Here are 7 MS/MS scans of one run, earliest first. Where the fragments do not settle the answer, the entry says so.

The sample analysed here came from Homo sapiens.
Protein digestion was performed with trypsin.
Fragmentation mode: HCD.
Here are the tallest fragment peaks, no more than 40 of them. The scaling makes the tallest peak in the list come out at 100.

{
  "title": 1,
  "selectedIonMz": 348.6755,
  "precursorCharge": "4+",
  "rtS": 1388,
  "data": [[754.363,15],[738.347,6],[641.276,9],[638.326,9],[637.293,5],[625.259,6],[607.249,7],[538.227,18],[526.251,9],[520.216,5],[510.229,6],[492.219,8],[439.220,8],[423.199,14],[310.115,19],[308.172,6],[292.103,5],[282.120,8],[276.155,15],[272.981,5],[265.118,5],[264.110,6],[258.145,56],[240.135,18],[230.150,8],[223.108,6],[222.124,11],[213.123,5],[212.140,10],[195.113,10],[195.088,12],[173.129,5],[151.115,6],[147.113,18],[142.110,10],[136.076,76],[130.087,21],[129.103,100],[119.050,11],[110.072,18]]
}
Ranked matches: {"KTVN(deam)GHLDSYEK": 0.99}
Ions assigned:
110.072 → immonium H
129.103 → y1-18
130.087 → y1-17
136.076 → immonium Y
147.113 → y1
195.088 → int. GH
212.140 → b2-18
213.123 → b2-17
230.150 → b2
258.145 → y2-18
276.155 → y2
308.172 → int. GHL
310.115 → int. N(deam)GH
423.199 → int. N(deam)GHL
439.220 → y3
526.251 → y4
638.326 → b6
641.276 → y5
754.363 → y6

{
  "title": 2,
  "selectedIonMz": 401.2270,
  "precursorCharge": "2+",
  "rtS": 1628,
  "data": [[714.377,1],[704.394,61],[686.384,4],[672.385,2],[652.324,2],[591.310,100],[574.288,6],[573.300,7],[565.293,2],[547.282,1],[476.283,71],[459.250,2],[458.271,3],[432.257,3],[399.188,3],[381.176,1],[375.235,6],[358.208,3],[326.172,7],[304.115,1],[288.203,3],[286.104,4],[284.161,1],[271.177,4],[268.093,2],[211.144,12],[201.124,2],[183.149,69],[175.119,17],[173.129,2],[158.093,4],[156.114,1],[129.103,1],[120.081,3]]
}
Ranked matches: {"PLDTSLR": 0.99}
Ions assigned:
158.093 → y1-17
173.129 → int. SL-28
175.119 → y1
183.149 → a2
201.124 → int. SL
211.144 → b2
271.177 → y2-17
286.104 → int. DTS-18
288.203 → y2
304.115 → int. DTS
326.172 → b3
358.208 → y3-17
375.235 → y3
458.271 → y4-18
476.283 → y4
573.300 → y5-18
574.288 → y5-17
591.310 → y5
686.384 → y6-18
704.394 → y6

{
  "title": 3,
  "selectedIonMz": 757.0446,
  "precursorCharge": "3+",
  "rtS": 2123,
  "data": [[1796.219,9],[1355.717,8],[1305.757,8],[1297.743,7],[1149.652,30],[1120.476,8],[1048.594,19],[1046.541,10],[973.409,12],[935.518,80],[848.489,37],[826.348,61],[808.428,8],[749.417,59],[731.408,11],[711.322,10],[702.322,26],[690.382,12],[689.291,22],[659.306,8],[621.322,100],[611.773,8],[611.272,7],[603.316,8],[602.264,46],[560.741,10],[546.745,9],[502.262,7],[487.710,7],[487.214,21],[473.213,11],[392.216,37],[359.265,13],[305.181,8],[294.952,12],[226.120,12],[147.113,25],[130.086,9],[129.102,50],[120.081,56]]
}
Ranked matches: {"DSSDQRHFFTLSVKTQSGTK": 0.99}
Ions assigned:
120.081 → immonium F
129.102 → y1-18
130.086 → y1-17
147.113 → y1
305.181 → y3
392.216 → y4
487.214 → b8(2+)
502.262 → y5-18
560.741 → b9(2+)
602.264 → b10-18(2+)
603.316 → y6-18
611.272 → b10(2+)
611.773 → b10(2+) iso1
621.322 → y6
659.306 → b11-17(2+)
689.291 → b6
702.322 → b12-18(2+)
711.322 → b12(2+)
731.408 → y7-18
749.417 → y7
826.348 → b7
848.489 → y8
935.518 → y9
973.409 → b8
1048.594 → y10
1120.476 → b9
1149.652 → y11

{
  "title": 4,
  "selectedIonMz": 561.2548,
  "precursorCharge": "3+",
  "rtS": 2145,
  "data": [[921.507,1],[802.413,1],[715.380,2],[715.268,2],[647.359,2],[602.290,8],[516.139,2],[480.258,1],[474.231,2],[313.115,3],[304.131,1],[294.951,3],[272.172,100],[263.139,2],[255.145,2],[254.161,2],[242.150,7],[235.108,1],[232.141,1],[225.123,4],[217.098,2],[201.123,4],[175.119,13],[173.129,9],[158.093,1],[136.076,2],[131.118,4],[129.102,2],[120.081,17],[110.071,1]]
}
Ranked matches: {"IQ(deam)C(cam)EGGSFSLQSDPR": 0.45, "IQC(cam)EGGSFSLQSDPR as its M+1 isotope": 0.45}
Ions assigned (first sequence):
120.081 → immonium F
158.093 → y1-17
173.129 → int. SL-28
175.119 → y1
201.123 → int. SL
217.098 → int. SF-18
225.123 → b2-18
235.108 → int. SF
242.150 → int. LQ
254.161 → y2-18
255.145 → y2-17
272.172 → y2
474.231 → y4
602.290 → y5
715.268 → b7-18
715.380 → y6
802.413 → y7

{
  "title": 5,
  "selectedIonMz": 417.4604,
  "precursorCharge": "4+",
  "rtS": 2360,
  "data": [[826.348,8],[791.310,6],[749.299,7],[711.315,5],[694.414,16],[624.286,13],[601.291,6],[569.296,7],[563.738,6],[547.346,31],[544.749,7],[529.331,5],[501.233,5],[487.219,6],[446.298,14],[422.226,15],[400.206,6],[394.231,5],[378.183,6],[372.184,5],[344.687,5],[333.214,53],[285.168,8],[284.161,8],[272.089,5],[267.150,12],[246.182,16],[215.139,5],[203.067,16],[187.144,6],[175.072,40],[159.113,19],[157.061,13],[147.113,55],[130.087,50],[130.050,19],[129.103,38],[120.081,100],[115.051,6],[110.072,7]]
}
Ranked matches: {"DSSDQRHFFTLSVK": 0.99}
Ions assigned:
110.072 → immonium H
120.081 → immonium F
129.103 → y1-18
130.087 → y1-17
147.113 → y1
175.072 → a2
203.067 → b2
215.139 → y4-17(2+)
246.182 → y2
272.089 → b3-18
285.168 → int. QR
333.214 → y3
422.226 → int. QRH
446.298 → y4
529.331 → y5-18
547.346 → y5
569.296 → int. QRHF
694.414 → y6
826.348 → b7

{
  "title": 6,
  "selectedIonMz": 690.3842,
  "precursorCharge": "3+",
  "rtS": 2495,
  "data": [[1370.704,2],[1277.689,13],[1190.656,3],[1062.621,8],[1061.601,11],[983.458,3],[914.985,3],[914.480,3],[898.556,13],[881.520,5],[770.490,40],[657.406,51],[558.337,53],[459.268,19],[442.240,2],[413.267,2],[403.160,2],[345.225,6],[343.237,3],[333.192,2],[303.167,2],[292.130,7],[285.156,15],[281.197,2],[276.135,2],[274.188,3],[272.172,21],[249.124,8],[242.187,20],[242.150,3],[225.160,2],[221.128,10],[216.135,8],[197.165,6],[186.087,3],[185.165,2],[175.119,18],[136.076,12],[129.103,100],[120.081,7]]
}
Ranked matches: {"LKTFSSKSEYQLVVNAVR": 0.98}
Ions assigned:
120.081 → immonium F
136.076 → immonium Y
175.119 → y1
186.087 → int. NA
216.135 → int. SK
221.128 → int. TF-28
225.160 → b2-17
242.150 → int. QL
242.187 → b2
249.124 → int. TF
274.188 → y2
285.156 → int. VNA
292.130 → int. YQ
303.167 → int. SSK
343.237 → b3
345.225 → y3
442.240 → y4-17
459.268 → y4
558.337 → y5
657.406 → y6
770.490 → y7
881.520 → y8-17
898.556 → y8
914.480 → y16(2+)
914.985 → y16(2+) iso1
1190.656 → y10
1277.689 → y11

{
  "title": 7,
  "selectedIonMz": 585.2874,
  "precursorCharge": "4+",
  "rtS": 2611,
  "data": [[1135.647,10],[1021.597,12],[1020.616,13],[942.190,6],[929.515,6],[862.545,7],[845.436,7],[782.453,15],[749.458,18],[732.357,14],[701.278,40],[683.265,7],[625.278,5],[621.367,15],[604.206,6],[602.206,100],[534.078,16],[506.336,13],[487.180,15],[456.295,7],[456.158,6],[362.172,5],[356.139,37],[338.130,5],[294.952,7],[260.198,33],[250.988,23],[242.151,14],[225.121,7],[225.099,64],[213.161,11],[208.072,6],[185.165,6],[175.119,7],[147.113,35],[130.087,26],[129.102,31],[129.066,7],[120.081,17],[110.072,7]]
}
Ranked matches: {"SHMMDVQGSTQDSAIKDFVLK as its M+1 isotope": 0.90}
Ions assigned:
110.072 → immonium H
120.081 → immonium F
129.102 → y1-18
130.087 → y1-17
147.113 → y1
185.165 → int. VL-28
213.161 → int. VL
225.099 → b2
260.198 → y2
338.130 → b3-18
356.139 → b3
362.172 → int. DFV
487.180 → b4
506.336 → y4
602.206 → b5
621.367 → y5
683.265 → b6-18
701.278 → b6
749.458 → y6
862.545 → y7
1020.616 → y9
1135.647 → y10